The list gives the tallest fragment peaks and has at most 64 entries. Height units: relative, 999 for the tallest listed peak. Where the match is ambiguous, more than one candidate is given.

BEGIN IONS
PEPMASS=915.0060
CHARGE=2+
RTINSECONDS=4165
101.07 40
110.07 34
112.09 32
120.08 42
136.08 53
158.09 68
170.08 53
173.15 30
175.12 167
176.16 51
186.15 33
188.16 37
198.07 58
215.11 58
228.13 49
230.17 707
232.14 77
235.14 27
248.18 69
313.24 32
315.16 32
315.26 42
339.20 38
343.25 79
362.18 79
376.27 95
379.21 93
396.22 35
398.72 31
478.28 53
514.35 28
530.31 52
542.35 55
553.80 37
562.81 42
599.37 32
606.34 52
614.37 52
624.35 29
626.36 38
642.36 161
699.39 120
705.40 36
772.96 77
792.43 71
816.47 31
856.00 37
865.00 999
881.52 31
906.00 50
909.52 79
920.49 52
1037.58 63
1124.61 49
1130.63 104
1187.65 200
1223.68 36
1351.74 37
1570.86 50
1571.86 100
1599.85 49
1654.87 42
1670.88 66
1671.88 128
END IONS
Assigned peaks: imm Q at 101.07; imm R-NH3 at 112.09; imm F at 120.08; y1-NH3 at 158.09; y1 at 175.12; y2-NH3 at 215.11; whole tag at 230.17; y2 at 232.14; internal-QSV at 315.16; internal-PLQ at 339.20; y3-NH3 at 362.18; y3 at 379.21; internal-GPLQ at 396.22; y4 at 478.28; b8-H2O^2 at 553.80; b8^2 at 562.81; y5 at 606.34; a3 at 614.37; b3-H2O at 624.35; b3 at 642.36; b4 at 699.39; y6 at 705.40; y7 at 792.43; a6 at 881.52; prec-H2O^2 at 906.00; b6 at 909.52; y8 at 920.49; b7 at 1037.58; b8 at 1124.61; y10 at 1130.63; y11 at 1187.65; b9 at 1223.68; b10 at 1351.74
Proposed peptide: (tmt)-PSK(succ)GPLQSVQVFGR
Estimated probability: 90%
PTMs: a TMT 6/10/11-plex tag on the N-terminus and succinylation on K3; Chemical formula: C79[13C]4H134N21[15N]O24; Matched intensity: 52%; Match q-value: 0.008; Protein: Small ribosomal subunit protein uS9 (Rps16, P14131)

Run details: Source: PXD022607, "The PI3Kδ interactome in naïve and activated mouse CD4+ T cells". Derived from Mus musculus. Streptavidin pull-down of p110δ-AviTag or control from lysates; in-gel trypsin digestion; TMT10plex labelling; high-pH reversed-phase fractionation; nLC-MS/MS on Q Exactive Plus with HCD. Sample conditions: material: CD4+ T cell blasts; extract: streptavidin affinity purification; mixed: p110δ-AviTag vs control pull-down, unstimulated vs TCR-stimulated. Cleaved with trypsin. Peptides were fragmented with HCD and the spectra were recorded on Q Exactive Plus.